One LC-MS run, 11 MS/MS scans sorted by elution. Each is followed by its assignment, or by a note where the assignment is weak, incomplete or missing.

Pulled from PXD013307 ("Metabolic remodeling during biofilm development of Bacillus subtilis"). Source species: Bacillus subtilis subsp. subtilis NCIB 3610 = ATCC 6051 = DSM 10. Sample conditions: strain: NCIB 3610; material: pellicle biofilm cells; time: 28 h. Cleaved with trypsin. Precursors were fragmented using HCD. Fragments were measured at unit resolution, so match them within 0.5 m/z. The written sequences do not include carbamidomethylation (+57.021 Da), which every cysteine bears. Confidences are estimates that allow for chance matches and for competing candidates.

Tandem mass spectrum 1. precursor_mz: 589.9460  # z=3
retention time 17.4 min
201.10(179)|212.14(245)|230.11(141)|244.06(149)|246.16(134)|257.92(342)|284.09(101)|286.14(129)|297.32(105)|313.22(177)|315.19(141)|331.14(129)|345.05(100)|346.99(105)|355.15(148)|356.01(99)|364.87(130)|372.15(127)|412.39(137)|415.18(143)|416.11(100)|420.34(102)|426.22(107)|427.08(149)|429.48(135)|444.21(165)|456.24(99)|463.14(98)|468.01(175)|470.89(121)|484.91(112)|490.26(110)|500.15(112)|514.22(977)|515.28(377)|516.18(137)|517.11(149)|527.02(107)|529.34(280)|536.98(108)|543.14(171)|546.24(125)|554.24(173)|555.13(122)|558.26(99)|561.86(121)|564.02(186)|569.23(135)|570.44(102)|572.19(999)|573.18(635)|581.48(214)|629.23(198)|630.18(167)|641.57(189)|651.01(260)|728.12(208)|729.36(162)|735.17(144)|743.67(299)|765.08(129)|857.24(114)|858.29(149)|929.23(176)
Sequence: ATGAGQQDQ[-17.0265]AEVDPNKR
Confidence: unlikely, 25%
Also possible: ATGAGQQ[-17.0265]DQAEVDPNKR (unlikely, 5%)
Positional isomers that this scan does not fully resolve.
Ions assigned (top candidate):
201.10(179) = ?|212.14(245) = ?|230.11(141) = b_3|244.06(149) = ?|246.16(134) = ?|257.92(342) = y_4++|284.09(101) = ?|286.14(129) = y_2-NH3|297.32(105) = ?|313.22(177) = ?|315.19(141) = ?|331.14(129) = ?|345.05(100) = ?|346.99(105) = ?|355.15(148) = ?|356.01(99) = ?|364.87(130) = ?|372.15(127) = ?|412.39(137) = ?|415.18(143) = ?|416.11(100) = ?|420.34(102) = ?|426.22(107) = ?|427.08(149) = ?|429.48(135) = ?|444.21(165) = ?|456.24(99) = ?|463.14(98) = ?|468.01(175) = ?|470.89(121) = ?|484.91(112) = ?|490.26(110) = ?|500.15(112) = ?|514.22(977) = y_4|515.28(377) = y_4 13C|516.18(137) = ?|517.11(149) = ?|527.02(107) = ?|529.34(280) = ?|536.98(108) = ?|543.14(171) = ?|546.24(125) = ?|554.24(173) = ?|555.13(122) = ?|558.26(99) = ?|561.86(121) = ?|564.02(186) = ?|569.23(135) = ?|570.44(102) = ?|572.19(999) = ?|573.18(635) = ?|581.48(214) = ?|629.23(198) = y_5|630.18(167) = ?|641.57(189) = ?|651.01(260) = ?|728.12(208) = ?|729.36(162) = ?|735.17(144) = ?|743.67(299) = ?|765.08(129) = ?|857.24(114) = y_7|858.29(149) = ?|929.23(176) = ?

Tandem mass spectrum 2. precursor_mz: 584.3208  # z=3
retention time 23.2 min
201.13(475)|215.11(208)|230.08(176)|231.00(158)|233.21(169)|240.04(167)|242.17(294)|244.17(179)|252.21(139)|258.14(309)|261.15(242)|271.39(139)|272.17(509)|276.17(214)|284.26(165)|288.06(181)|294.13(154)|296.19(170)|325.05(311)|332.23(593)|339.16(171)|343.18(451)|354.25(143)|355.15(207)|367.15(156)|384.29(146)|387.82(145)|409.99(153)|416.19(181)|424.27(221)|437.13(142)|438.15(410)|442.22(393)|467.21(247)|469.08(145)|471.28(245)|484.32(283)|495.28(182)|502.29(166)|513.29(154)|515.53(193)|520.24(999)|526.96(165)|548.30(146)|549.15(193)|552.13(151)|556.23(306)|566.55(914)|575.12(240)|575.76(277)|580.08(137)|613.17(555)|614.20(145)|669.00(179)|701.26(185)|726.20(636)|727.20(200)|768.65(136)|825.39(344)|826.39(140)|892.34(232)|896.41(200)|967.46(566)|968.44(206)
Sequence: TLVTHQTGPDGQ[+0.9840]VIKR
Confidence: unlikely, 35%
Ions assigned:
201.13(475) = ?|215.11(208) = b_2|230.08(176) = ?|231.00(158) = ?|233.21(169) = ?|240.04(167) = ?|242.17(294) = ?|244.17(179) = ?|252.21(139) = ?|258.14(309) = y_4++|261.15(242) = ?|271.39(139) = ?|272.17(509) = ?|276.17(214) = ?|284.26(165) = ?|288.06(181) = ?|294.13(154) = ?|296.19(170) = b_3-H2O|325.05(311) = ?|332.23(593) = ?|339.16(171) = ?|343.18(451) = ?|354.25(143) = ?|355.15(207) = ?|367.15(156) = ?|384.29(146) = ?|387.82(145) = ?|409.99(153) = ?|416.19(181) = y_3|424.27(221) = ?|437.13(142) = ?|438.15(410) = ?|442.22(393) = ?|467.21(247) = ?|469.08(145) = ?|471.28(245) = ?|484.32(283) = ?|495.28(182) = ?|502.29(166) = ?|513.29(154) = ?|515.53(193) = y_4|520.24(999) = ?|526.96(165) = ?|548.30(146) = ?|549.15(193) = ?|552.13(151) = b_5|556.23(306) = ?|566.55(914) = ?|575.12(240) = ?|575.76(277) = ?|580.08(137) = ?|613.17(555) = ?|614.20(145) = ?|669.00(179) = ?|701.26(185) = y_6|726.20(636) = ?|727.20(200) = ?|768.65(136) = ?|825.39(344) = y_15++|826.39(140) = ?|892.34(232) = ?|896.41(200) = ?|967.46(566) = ?|968.44(206) = ?

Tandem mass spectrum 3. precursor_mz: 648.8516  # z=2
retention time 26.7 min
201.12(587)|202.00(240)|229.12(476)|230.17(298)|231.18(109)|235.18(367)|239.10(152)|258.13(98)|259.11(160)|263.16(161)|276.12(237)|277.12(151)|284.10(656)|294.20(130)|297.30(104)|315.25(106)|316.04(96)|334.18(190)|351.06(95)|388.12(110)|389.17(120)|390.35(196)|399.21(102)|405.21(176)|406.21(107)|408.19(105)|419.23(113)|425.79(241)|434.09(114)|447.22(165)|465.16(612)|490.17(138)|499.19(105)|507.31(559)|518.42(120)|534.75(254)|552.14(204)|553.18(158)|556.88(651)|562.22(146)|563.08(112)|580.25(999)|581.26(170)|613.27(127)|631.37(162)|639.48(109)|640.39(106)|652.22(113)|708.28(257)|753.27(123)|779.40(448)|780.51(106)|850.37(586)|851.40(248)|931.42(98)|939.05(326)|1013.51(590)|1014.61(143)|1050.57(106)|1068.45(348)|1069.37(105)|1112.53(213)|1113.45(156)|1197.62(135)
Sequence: AIVYAAKN[+0.9840]GGGFK
Confidence: confident, 99%
PTMs: deamidation on N8
Share of listed intensity explained: 54%
Bond coverage: 11 of 12
Species: Bacillus subtilis
Ions assigned:
201.12(587) = ?|202.00(240) = ?|229.12(476) = ?|230.17(298) = ?|231.18(109) = ?|235.18(367) = ?|239.10(152) = ?|258.13(98) = ?|259.11(160) = ?|263.16(161) = ?|276.12(237) = y_2-H2O|277.12(151) = ?|284.10(656) = b_3|294.20(130) = y_2|297.30(104) = ?|315.25(106) = ?|316.04(96) = ?|334.18(190) = ?|351.06(95) = y_3|388.12(110) = ?|389.17(120) = ?|390.35(196) = y_8++|399.21(102) = ?|405.21(176) = ?|406.21(107) = ?|408.19(105) = y_4|419.23(113) = a_4|425.79(241) = y_9++|434.09(114) = ?|447.22(165) = b_4|465.16(612) = y_5|490.17(138) = a_5|499.19(105) = ?|507.31(559) = y_10++|518.42(120) = ?|534.75(254) = ?|552.14(204) = ?|553.18(158) = ?|556.88(651) = y_11++|562.22(146) = ?|563.08(112) = ?|580.25(999) = y_6|581.26(170) = y_6 13C|613.27(127) = y_12++|631.37(162) = ?|639.48(109) = ?|640.39(106) = ?|652.22(113) = ?|708.28(257) = y_7|753.27(123) = ?|779.40(448) = y_8|780.51(106) = y_8 13C|850.37(586) = y_9|851.40(248) = y_9 13C|931.42(98) = ?|939.05(326) = ?|1013.51(590) = y_10|1014.61(143) = y_10 13C|1050.57(106) = ?|1068.45(348) = ?|1069.37(105) = ?|1112.53(213) = y_11|1113.45(156) = y_11 13C|1197.62(135) = ?

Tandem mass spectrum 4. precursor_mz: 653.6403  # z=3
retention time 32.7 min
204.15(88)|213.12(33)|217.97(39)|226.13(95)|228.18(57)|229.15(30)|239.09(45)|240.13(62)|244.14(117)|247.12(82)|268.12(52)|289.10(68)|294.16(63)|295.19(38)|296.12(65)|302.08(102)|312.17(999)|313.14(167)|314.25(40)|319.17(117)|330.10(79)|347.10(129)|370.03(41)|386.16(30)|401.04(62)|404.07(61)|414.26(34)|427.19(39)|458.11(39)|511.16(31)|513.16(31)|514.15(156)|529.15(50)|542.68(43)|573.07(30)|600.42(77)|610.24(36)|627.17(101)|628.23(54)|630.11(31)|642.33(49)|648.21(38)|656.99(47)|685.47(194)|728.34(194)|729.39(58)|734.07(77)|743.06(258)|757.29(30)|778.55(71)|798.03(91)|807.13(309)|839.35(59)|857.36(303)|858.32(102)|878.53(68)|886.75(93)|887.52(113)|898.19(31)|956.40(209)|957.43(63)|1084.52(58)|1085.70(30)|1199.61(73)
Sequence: WCGAN[+0.9840]GIDKVETLSDHR
Confidence: probable, 90%
PTMs: deamidation on N5
Share of listed intensity explained: 66%
Bond coverage: 15 of 16
Species: Bacillus subtilis
Ions assigned:
204.15(88) = ?|213.12(33) = ?|217.97(39) = ?|226.13(95) = ?|228.18(57) = ?|229.15(30) = ?|239.09(45) = ?|240.13(62) = ?|244.14(117) = ?|247.12(82) = ?|268.12(52) = ?|289.10(68) = ?|294.16(63) = y_2-H2O|295.19(38) = ?|296.12(65) = ?|302.08(102) = ?|312.17(999) = y_2|313.14(167) = ?|314.25(40) = ?|319.17(117) = a_2|330.10(79) = ?|347.10(129) = b_2|370.03(41) = ?|386.16(30) = b_3-H2O|401.04(62) = ?|404.07(61) = b_3|414.26(34) = ?|427.19(39) = y_3|458.11(39) = ?|511.16(31) = ?|513.16(31) = ?|514.15(156) = y_4|529.15(50) = ?|542.68(43) = ?|573.07(30) = ?|600.42(77) = y_10++|610.24(36) = y_5-NH3|627.17(101) = y_5|628.23(54) = y_5 13C|630.11(31) = ?|642.33(49) = ?|648.21(38) = ?|656.99(47) = y_11++|685.47(194) = y_12++|728.34(194) = y_6|729.39(58) = y_6 13C|734.07(77) = ?|743.06(258) = y_13++|757.29(30) = ?|778.55(71) = y_14++|798.03(91) = y_15-H2O++|807.13(309) = y_15++|839.35(59) = y_7-H2O|857.36(303) = y_7|858.32(102) = y_7 13C|878.53(68) = ?|886.75(93) = y_16++|887.52(113) = ?|898.19(31) = ?|956.40(209) = y_8|957.43(63) = y_8 13C|1084.52(58) = y_9|1085.70(30) = y_9 13C|1199.61(73) = y_10

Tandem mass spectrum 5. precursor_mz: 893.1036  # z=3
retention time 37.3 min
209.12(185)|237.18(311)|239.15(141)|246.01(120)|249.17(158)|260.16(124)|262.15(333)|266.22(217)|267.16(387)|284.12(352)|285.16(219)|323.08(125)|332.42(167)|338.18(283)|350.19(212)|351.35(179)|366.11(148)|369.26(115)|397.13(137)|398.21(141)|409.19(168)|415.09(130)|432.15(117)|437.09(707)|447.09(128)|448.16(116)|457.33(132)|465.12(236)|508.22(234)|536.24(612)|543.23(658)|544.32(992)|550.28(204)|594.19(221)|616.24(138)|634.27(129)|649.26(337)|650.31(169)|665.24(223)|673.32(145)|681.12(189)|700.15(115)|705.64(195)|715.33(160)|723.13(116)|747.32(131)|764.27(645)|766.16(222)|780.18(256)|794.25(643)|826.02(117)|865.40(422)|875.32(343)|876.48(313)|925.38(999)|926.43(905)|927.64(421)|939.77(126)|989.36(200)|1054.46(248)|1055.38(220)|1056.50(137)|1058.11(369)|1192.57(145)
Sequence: NM[+15.9949]TSIHVIDCIGQHEPINN[+0.9840]AGIAR
Confidence: unlikely, 25%
Also possible: NM[+15.9949]TSIHVIDCIGQHEPIN[+0.9840]NAGIAR (unlikely, 25%); NM[+15.9949]TSIHVIDCIGQ[+0.9840]HEPINNAGIAR (unlikely, 15%)
Positional isomers that this scan does not fully resolve.
Ions assigned (top candidate):
209.12(185) = ?|237.18(311) = ?|239.15(141) = ?|246.01(120) = y_2|249.17(158) = ?|260.16(124) = ?|262.15(333) = b_2|266.22(217) = ?|267.16(387) = ?|284.12(352) = ?|285.16(219) = ?|323.08(125) = ?|332.42(167) = ?|338.18(283) = ?|350.19(212) = ?|351.35(179) = ?|366.11(148) = ?|369.26(115) = ?|397.13(137) = ?|398.21(141) = y_4-H2O|409.19(168) = ?|415.09(130) = ?|432.15(117) = b_4-H2O|437.09(707) = ?|447.09(128) = ?|448.16(116) = ?|457.33(132) = ?|465.12(236) = ?|508.22(234) = ?|536.24(612) = ?|543.23(658) = ?|544.32(992) = ?|550.28(204) = ?|594.19(221) = b_10++|616.24(138) = ?|634.27(129) = ?|649.26(337) = ?|650.31(169) = ?|665.24(223) = ?|673.32(145) = ?|681.12(189) = ?|700.15(115) = ?|705.64(195) = ?|715.33(160) = ?|723.13(116) = ?|747.32(131) = ?|764.27(645) = ?|766.16(222) = ?|780.18(256) = ?|794.25(643) = ?|826.02(117) = y_15++|865.40(422) = ?|875.32(343) = ?|876.48(313) = ?|925.38(999) = b_16++|926.43(905) = ?|927.64(421) = ?|939.77(126) = ?|989.36(200) = y_18++|1054.46(248) = ?|1055.38(220) = ?|1056.50(137) = ?|1058.11(369) = y_19++|1192.57(145) = y_11

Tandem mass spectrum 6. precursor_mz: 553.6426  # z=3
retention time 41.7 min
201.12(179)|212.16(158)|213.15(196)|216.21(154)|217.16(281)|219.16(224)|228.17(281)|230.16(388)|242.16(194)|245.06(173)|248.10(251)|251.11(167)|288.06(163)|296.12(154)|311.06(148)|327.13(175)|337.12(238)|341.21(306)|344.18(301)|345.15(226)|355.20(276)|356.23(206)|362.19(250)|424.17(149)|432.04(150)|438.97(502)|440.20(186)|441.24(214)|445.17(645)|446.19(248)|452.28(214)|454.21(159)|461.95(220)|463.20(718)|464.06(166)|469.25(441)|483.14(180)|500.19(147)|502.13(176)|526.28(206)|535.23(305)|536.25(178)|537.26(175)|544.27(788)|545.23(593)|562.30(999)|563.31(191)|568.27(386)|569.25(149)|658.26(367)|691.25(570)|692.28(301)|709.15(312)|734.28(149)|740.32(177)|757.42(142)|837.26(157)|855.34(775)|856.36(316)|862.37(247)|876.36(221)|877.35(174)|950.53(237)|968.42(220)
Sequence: no reliable match

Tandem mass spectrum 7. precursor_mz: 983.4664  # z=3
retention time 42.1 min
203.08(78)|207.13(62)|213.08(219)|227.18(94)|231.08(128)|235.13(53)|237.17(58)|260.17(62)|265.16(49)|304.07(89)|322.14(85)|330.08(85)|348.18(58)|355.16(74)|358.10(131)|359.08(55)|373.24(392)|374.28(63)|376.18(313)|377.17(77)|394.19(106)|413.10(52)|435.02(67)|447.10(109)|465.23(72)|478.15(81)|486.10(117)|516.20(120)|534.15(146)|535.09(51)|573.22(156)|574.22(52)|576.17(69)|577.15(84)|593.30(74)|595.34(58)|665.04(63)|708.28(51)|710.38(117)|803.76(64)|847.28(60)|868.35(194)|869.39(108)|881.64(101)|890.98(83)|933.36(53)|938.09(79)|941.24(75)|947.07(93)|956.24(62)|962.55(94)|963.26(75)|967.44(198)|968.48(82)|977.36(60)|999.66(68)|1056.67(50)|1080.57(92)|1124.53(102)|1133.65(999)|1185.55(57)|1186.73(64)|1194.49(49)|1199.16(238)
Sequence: ETYASMPEDEREN[+0.9840]AMLIVSAHSLPEK
Confidence: possible, 45%
Also possible: ETYASMPEDER[+0.9840]ENAMLIVSAHSLPEK (unlikely, 25%); ETYASMPEDERENAMLIVSAHSLPEK at M+1 (unlikely, 10%)
Ions assigned (top candidate):
203.08(78) = a_2|207.13(62) = ?|213.08(219) = b_2-H2O|227.18(94) = ?|231.08(128) = b_2|235.13(53) = ?|237.17(58) = ?|260.17(62) = ?|265.16(49) = ?|304.07(89) = ?|322.14(85) = ?|330.08(85) = ?|348.18(58) = ?|355.16(74) = y_3-H2O|358.10(131) = ?|359.08(55) = ?|373.24(392) = y_3|374.28(63) = y_3 13C|376.18(313) = b_3-H2O|377.17(77) = b_3-H2O 13C|394.19(106) = b_3|413.10(52) = ?|435.02(67) = ?|447.10(109) = b_4-H2O|465.23(72) = b_4|478.15(81) = ?|486.10(117) = y_4|516.20(120) = ?|534.15(146) = b_5-H2O|535.09(51) = b_5-H2O 13C|573.22(156) = y_5|574.22(52) = y_5 13C|576.17(69) = ?|577.15(84) = b_10++|593.30(74) = ?|595.34(58) = ?|665.04(63) = ?|708.28(51) = ?|710.38(117) = y_6|803.76(64) = ?|847.28(60) = ?|868.35(194) = y_8|869.39(108) = y_8 13C|881.64(101) = ?|890.98(83) = ?|933.36(53) = ?|938.09(79) = ?|941.24(75) = ?|947.07(93) = ?|956.24(62) = ?|962.55(94) = ?|963.26(75) = y_17++|967.44(198) = y_9|968.48(82) = y_9 13C|977.36(60) = ?|999.66(68) = ?|1056.67(50) = ?|1080.57(92) = y_10|1124.53(102) = y_20-H2O++|1133.65(999) = y_20++|1185.55(57) = ?|1186.73(64) = ?|1194.49(49) = ?|1199.16(238) = y_21++

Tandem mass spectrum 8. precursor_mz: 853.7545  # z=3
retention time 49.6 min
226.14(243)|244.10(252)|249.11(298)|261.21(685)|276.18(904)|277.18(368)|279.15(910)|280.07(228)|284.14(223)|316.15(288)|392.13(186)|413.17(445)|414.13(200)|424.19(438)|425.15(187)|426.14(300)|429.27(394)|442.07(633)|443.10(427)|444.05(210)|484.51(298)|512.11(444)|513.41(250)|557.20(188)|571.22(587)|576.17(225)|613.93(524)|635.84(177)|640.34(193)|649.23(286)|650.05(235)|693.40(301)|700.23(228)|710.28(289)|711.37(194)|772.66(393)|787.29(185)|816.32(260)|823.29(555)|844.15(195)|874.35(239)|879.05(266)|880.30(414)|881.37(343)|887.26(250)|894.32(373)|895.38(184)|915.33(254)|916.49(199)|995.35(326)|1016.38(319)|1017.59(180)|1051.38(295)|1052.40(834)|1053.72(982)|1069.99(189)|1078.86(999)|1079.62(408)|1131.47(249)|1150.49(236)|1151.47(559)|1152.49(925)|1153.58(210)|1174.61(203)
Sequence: AGFKPGEEVK[+70.0419]LAMDAASSEFYNK
Confidence: probable, 85%
PTMs: butyrylation on K10
Share of listed intensity explained: 36%
Bond coverage: 14 of 22
Species: Bacillus subtilis
Ions assigned:
226.14(243) = ?|244.10(252) = y_2-NH3|249.11(298) = ?|261.21(685) = y_2|276.18(904) = b_3|277.18(368) = ?|279.15(910) = ?|280.07(228) = ?|284.14(223) = ?|316.15(288) = ?|392.13(186) = ?|413.17(445) = ?|414.13(200) = ?|424.19(438) = y_3|425.15(187) = ?|426.14(300) = ?|429.27(394) = ?|442.07(633) = ?|443.10(427) = ?|444.05(210) = ?|484.51(298) = ?|512.11(444) = ?|513.41(250) = ?|557.20(188) = ?|571.22(587) = y_4|576.17(225) = ?|613.93(524) = b_11++|635.84(177) = ?|640.34(193) = b_12-H2O++|649.23(286) = b_12++|650.05(235) = ?|693.40(301) = ?|700.23(228) = y_5|710.28(289) = ?|711.37(194) = ?|772.66(393) = b_14++|787.29(185) = y_6|816.32(260) = b_8|823.29(555) = y_14++|844.15(195) = ?|874.35(239) = y_7|879.05(266) = ?|880.30(414) = ?|881.37(343) = ?|887.26(250) = b_17++|894.32(373) = ?|895.38(184) = ?|915.33(254) = b_9|916.49(199) = ?|995.35(326) = b_19++|1016.38(319) = y_9|1017.59(180) = ?|1051.38(295) = ?|1052.40(834) = ?|1053.72(982) = ?|1069.99(189) = ?|1078.86(999) = y_19++|1079.62(408) = ?|1131.47(249) = y_10|1150.49(236) = b_21++|1151.47(559) = ?|1152.49(925) = ?|1153.58(210) = ?|1174.61(203) = ?

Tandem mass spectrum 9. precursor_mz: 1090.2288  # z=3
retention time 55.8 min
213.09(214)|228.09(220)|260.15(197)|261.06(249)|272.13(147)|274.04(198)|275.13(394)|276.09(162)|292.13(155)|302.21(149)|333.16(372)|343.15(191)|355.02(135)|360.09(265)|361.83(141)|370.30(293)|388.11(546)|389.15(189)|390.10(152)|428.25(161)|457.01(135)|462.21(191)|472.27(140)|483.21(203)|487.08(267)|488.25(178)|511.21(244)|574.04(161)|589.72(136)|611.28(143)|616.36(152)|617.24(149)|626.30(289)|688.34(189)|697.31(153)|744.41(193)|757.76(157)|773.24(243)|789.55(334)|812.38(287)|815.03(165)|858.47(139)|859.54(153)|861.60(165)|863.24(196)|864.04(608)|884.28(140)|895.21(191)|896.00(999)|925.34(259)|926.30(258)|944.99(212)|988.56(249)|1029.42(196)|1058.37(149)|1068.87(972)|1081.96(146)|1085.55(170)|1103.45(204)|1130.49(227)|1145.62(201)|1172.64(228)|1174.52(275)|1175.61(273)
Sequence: KVGLIDADIYGFSVPDMM[+15.9949]GITVRPTIEGEK at M+1
Confidence: possible, 55%
Also possible: KVGLIDADIYGFSVPDM[+15.9949]MGITVRPTIEGEK at M+1 (possible, 45%)
Positional isomers that this scan does not fully resolve.
Species: Bacillus subtilis
Ions assigned (top candidate):
213.09(214) = ?|228.09(220) = b_2|260.15(197) = ?|261.06(249) = ?|272.13(147) = ?|274.04(198) = ?|275.13(394) = ?|276.09(162) = ?|292.13(155) = ?|302.21(149) = ?|333.16(372) = y_3|343.15(191) = ?|355.02(135) = ?|360.09(265) = ?|361.83(141) = ?|370.30(293) = ?|388.11(546) = ?|389.15(189) = ?|390.10(152) = ?|428.25(161) = ?|457.01(135) = ?|462.21(191) = y_4|472.27(140) = ?|483.21(203) = ?|487.08(267) = ?|488.25(178) = ?|511.21(244) = b_5|574.04(161) = ?|589.72(136) = ?|611.28(143) = ?|616.36(152) = ?|617.24(149) = ?|626.30(289) = b_6|688.34(189) = ?|697.31(153) = b_7|744.41(193) = ?|757.76(157) = ?|773.24(243) = y_7|789.55(334) = y_14++|812.38(287) = b_8|815.03(165) = ?|858.47(139) = ?|859.54(153) = ?|861.60(165) = ?|863.24(196) = ?|864.04(608) = ?|884.28(140) = ?|895.21(191) = ?|896.00(999) = ?|925.34(259) = b_9|926.30(258) = ?|944.99(212) = y_17++|988.56(249) = y_18++|1029.42(196) = ?|1058.37(149) = ?|1068.87(972) = ?|1081.96(146) = ?|1085.55(170) = ?|1103.45(204) = ?|1130.49(227) = ?|1145.62(201) = b_11|1172.64(228) = ?|1174.52(275) = ?|1175.61(273) = ?

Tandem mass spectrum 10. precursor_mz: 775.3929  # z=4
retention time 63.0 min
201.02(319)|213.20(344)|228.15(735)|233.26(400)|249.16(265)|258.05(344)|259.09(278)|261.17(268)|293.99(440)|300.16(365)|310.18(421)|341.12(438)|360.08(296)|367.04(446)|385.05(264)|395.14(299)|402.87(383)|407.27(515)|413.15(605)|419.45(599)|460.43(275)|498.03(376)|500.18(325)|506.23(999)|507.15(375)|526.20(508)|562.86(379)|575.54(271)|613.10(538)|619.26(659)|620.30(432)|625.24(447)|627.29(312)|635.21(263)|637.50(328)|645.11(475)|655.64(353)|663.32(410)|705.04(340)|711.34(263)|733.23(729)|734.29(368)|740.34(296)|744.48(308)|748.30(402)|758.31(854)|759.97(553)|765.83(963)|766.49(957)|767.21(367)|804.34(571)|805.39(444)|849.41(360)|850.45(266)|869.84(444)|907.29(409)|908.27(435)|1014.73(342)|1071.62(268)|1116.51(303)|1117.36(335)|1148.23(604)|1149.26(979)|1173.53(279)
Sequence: HGVIVINAPN[+0.9840]GNTISTAEHTFAM[+15.9949]ISSLMR
Confidence: unlikely, 35%
Also possible: HGVIVINAPN[+0.9840]GNTISTAEHTFAMISSLM[+15.9949]R (unlikely, 30%); HGVIVINAPNGN[+0.9840]TISTAEHTFAM[+15.9949]ISSLMR (unlikely, 5%)
Positional isomers that this scan does not fully resolve.
Ions assigned (top candidate):
201.02(319) = ?|213.20(344) = ?|228.15(735) = ?|233.26(400) = ?|249.16(265) = ?|258.05(344) = ?|259.09(278) = ?|261.17(268) = ?|293.99(440) = b_3|300.16(365) = ?|310.18(421) = b_6++|341.12(438) = ?|360.08(296) = ?|367.04(446) = ?|385.05(264) = ?|395.14(299) = ?|402.87(383) = b_8++|407.27(515) = b_4|413.15(605) = ?|419.45(599) = ?|460.43(275) = ?|498.03(376) = ?|500.18(325) = ?|506.23(999) = y_4 or b_5|507.15(375) = ?|526.20(508) = ?|562.86(379) = ?|575.54(271) = ?|613.10(538) = ?|619.26(659) = b_6|620.30(432) = ?|625.24(447) = ?|627.29(312) = ?|635.21(263) = ?|637.50(328) = ?|645.11(475) = ?|655.64(353) = ?|663.32(410) = ?|705.04(340) = ?|711.34(263) = ?|733.23(729) = b_7 or y_20+++|734.29(368) = ?|740.34(296) = ?|744.48(308) = ?|748.30(402) = ?|758.31(854) = ?|759.97(553) = ?|765.83(963) = y_21+++|766.49(957) = ?|767.21(367) = ?|804.34(571) = b_8|805.39(444) = ?|849.41(360) = y_15++|850.45(266) = ?|869.84(444) = ?|907.29(409) = ?|908.27(435) = ?|1014.73(342) = b_20++|1071.62(268) = y_9|1116.51(303) = ?|1117.36(335) = ?|1148.23(604) = y_21++|1149.26(979) = ?|1173.53(279) = ?

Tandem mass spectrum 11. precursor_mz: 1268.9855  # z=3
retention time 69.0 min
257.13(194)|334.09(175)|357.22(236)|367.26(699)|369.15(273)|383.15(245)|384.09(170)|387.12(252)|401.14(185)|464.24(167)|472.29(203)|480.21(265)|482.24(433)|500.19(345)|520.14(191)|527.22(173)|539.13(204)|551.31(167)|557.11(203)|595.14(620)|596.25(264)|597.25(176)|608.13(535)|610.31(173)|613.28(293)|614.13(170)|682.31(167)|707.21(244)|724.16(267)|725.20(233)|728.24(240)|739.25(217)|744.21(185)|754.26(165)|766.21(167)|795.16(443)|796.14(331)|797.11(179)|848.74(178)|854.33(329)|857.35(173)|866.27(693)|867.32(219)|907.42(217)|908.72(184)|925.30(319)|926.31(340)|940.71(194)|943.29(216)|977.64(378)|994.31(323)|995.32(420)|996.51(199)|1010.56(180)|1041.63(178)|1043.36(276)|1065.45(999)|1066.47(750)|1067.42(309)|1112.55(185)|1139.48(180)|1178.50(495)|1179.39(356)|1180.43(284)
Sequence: VSLSILDQSPVSEGSNAETALQQTVALAQAAEDLGYK at M+1
Confidence: likely, 80%
Ions assigned:
257.13(194) = ?|334.09(175) = ?|357.22(236) = ?|367.26(699) = y_3|369.15(273) = b_4-H2O|383.15(245) = ?|384.09(170) = ?|387.12(252) = b_4|401.14(185) = ?|464.24(167) = ?|472.29(203) = a_5 or b_9++|480.21(265) = y_4|482.24(433) = b_5-H2O|500.19(345) = b_5|520.14(191) = ?|527.22(173) = ?|539.13(204) = ?|551.31(167) = ?|557.11(203) = ?|595.14(620) = y_5|596.25(264) = y_5 13C|597.25(176) = ?|608.13(535) = ?|610.31(173) = ?|613.28(293) = b_6|614.13(170) = ?|682.31(167) = ?|707.21(244) = ?|724.16(267) = y_6|725.20(233) = ?|728.24(240) = b_7|739.25(217) = ?|744.21(185) = ?|754.26(165) = ?|766.21(167) = ?|795.16(443) = y_7|796.14(331) = ?|797.11(179) = ?|848.74(178) = ?|854.33(329) = ?|857.35(173) = ?|866.27(693) = y_8|867.32(219) = y_8 13C|907.42(217) = b_18++|908.72(184) = ?|925.30(319) = b_9-H2O|926.31(340) = ?|940.71(194) = ?|943.29(216) = b_9|977.64(378) = ?|994.31(323) = y_9|995.32(420) = ?|996.51(199) = ?|1010.56(180) = ?|1041.63(178) = ?|1043.36(276) = ?|1065.45(999) = y_10|1066.47(750) = y_10 13C|1067.42(309) = ?|1112.55(185) = ?|1139.48(180) = b_11|1178.50(495) = y_11|1179.39(356) = y_11 13C|1180.43(284) = ?